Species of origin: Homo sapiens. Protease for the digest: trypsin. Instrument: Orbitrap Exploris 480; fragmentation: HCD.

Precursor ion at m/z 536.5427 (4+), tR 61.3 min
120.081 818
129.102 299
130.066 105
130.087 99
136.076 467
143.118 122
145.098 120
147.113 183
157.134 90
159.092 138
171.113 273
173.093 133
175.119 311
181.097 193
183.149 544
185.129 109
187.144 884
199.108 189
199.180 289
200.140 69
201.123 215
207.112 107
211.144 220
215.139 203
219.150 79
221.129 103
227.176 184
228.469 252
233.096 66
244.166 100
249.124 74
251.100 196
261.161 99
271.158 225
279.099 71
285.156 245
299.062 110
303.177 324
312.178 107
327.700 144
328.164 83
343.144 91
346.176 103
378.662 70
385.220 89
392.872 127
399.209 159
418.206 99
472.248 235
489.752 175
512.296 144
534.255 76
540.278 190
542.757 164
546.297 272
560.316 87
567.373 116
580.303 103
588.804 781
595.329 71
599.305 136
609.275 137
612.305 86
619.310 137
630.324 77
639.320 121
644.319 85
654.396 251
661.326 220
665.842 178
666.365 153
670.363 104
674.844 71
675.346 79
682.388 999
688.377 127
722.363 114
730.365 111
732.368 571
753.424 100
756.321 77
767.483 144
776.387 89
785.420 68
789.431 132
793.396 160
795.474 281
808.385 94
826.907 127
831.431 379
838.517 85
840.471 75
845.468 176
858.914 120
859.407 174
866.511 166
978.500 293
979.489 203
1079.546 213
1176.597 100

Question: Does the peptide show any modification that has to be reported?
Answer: Modifications to report: none.

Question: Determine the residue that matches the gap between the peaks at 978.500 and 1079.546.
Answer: A residue mass of 101.048, that of threonine (T), matches the observed gap of 101.046.

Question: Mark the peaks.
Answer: 175.12 = y1 +R | 303.18 = y3 +GA | 418.21 = y4 +D | 546.30 = y5 +K | 661.33 = y6 +D | 732.37 = y7 +A | 831.43 = y8 +V | 978.50 = y9 +F | 489.75 = y9^2 | 1079.55 = y10 +T | 540.28 = y10^2 | 1176.60 = y11 +P | 588.80 = y11^2 | 392.87 = y11^3 | 639.32 = y12^2 +T | 674.84 = y13^2 +A | 385.22 = b3 +DLR | 472.25 = b4 +S | 285.16 = b5^2 +P | 682.39 = b6 +L | 795.47 = b7 +I | 866.51 = b8 +A | 630.32 = y12-18^2 | 665.84 = y13-18^2 | 201.12 = a2 | 654.40 = a6 | 838.52 = a8 | 143.12 = internal VA-28 | 145.10 = internal AT-28 | 157.13 = internal IA-28 | 171.11 = internal VA | 173.09 = internal AT | 181.10 = internal TP-18 | 183.15 = internal PL-28 | 185.13 = internal IA | 199.11 = internal TP | 199.18 = internal LI-28 | 211.14 = internal PL | 221.13 = internal TF-28 | 227.18 = internal LI | 249.12 = internal TF | 328.16 = internal PTF-18 | 346.18 = internal PTF | 120.08 = imm(F) | 675.35 = y13^2 iso1

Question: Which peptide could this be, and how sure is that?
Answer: DLRSPLIATPTFVADKDGAR
Posterior probability: 0.99